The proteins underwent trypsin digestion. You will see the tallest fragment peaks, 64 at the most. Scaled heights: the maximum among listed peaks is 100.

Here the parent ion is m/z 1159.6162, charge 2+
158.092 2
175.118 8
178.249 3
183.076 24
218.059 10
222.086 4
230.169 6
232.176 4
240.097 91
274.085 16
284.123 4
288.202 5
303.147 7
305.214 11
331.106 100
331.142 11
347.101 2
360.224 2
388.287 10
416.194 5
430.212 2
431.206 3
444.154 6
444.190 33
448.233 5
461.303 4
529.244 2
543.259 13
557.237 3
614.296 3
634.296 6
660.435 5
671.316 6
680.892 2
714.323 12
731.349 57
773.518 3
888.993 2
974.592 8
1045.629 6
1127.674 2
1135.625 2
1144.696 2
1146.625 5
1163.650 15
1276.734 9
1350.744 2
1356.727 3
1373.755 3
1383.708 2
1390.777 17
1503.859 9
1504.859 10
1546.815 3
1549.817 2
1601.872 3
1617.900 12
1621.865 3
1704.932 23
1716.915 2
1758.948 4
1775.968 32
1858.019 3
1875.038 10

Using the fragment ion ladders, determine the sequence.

The precursor at m/z 1159.6162 with charge 2+ has a neutral mass of 2317.218 Da.

The y series goes from the C-terminus, and its starting value is water plus a proton (19.018):
y1 175.118: +156.100 = R
y2 288.202: +113.084 = L/I
y3 448.233: +160.031 = C(+57.02)
y? 634.296: +186.063 = a gap (could be W, or A + D, or E + G, in either order)
y? 731.349: +97.053 = P
y? 1163.650: +432.301 = K(+304.21)
y? 1276.734: +113.084 = L/I
y? 1390.777: +114.043 = N
y? 1503.859: +113.082 = L/I
y? 1617.900: +114.041 = N
y? 1704.932: +87.032 = S
y? 1775.968: +71.036 = A
y? 1875.038: +99.070 = V
From the last y ion to the whole peptide (MH+): 443.19 = a gap, left open

b series | from N-terminus | start H+ (1.007):
b? 274.085: +273.078 = a gap, left open
b? 331.106: +57.021 = G
b? 444.190: +113.084 = L/I
b? 543.259: +99.069 = V
b? 614.296: +71.037 = A

These steps get as far as [273.078 Da]GLVASNLNLK[TMTpro]P[186.063 Da]C[Carbamidomethyl]LR, leaving the gaps open. L = Leu or Ile.

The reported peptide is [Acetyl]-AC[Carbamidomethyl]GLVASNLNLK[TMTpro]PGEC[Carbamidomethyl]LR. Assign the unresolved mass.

The gap of 273.078 is [Acetyl]-AC[Carbamidomethyl], calculated 273.078.
The gap of 186.063 is GE, calculated 186.064.
Calculated mass 2317.221 Da; observed 2317.218 Da.

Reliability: high, 99%
Fragment matches: y1-NH3 = 158.092, y1 = 175.118, internal-C[Carbamidomethyl]G = 218.059, b2 = 274.085, internal-PGE = 284.123, y2 = 288.202, tag ion = 305.214, b3 = 331.106, internal-C[Carbamidomethyl]GL = 331.142, internal-GEC[Carbamidomethyl] = 347.101, a4 = 416.194, internal-C[Carbamidomethyl]GLV = 430.212, y3-NH3 = 431.206, internal-PGEC[Carbamidomethyl] = 444.154, b4 = 444.190, y3 = 448.233, b5 = 543.259, internal-PGEC[Carbamidomethyl]L = 557.237, b6 = 614.296, y5 = 634.296, internal-NLK[TMTpro] = 660.435, y6-NH3 = 714.323, y6 = 731.349, internal-LNLK[TMTpro] = 773.518, y7-NH3 = 1146.625, y7 = 1163.650, y8 = 1276.734, y9-NH3 = 1373.755, y9 = 1390.777, y10 = 1503.859, y10 13C = 1504.859, y11 = 1617.900, y12 = 1704.932, y13-NH3 = 1758.948, y13 = 1775.968, y14-NH3 = 1858.019, y14 = 1875.038